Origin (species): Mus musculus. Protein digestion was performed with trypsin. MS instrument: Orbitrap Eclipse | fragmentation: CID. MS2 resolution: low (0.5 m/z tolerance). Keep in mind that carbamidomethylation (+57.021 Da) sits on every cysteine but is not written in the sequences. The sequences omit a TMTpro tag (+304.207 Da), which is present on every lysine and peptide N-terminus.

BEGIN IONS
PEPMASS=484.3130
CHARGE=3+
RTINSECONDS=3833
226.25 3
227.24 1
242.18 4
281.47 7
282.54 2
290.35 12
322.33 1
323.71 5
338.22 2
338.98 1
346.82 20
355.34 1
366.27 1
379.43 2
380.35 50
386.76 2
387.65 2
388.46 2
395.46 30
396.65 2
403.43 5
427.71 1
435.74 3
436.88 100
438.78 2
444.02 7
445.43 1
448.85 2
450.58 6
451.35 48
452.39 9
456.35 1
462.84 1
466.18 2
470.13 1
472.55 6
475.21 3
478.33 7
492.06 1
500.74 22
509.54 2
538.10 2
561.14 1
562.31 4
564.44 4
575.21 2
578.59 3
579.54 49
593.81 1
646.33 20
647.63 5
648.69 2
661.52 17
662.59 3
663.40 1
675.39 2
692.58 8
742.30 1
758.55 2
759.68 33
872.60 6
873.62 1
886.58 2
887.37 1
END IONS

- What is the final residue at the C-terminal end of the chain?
  That is lysine (K).

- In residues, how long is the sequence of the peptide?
  It contains 8 residues.

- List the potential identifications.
  QAAAILQK - confident

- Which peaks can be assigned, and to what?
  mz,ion
451.35,y(1)
226.25,y(1)++
579.54,y(2)
290.35,y(2)++
692.58,y(3)
346.82,y(3)++
403.43,y(4)++
646.33,b(4)
323.71,b(4)++
759.68,b(5)
380.35,b(5)++
872.60,b(6)
436.88,b(6)++
500.74,b(7)++
452.39,y(1) isotope
873.62,b(6) isotope

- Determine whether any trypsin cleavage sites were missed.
  No site was missed.

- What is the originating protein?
  Putative hydroxypyruvate isomerase (Hyi, Q8R1F5), residues 168 to 175.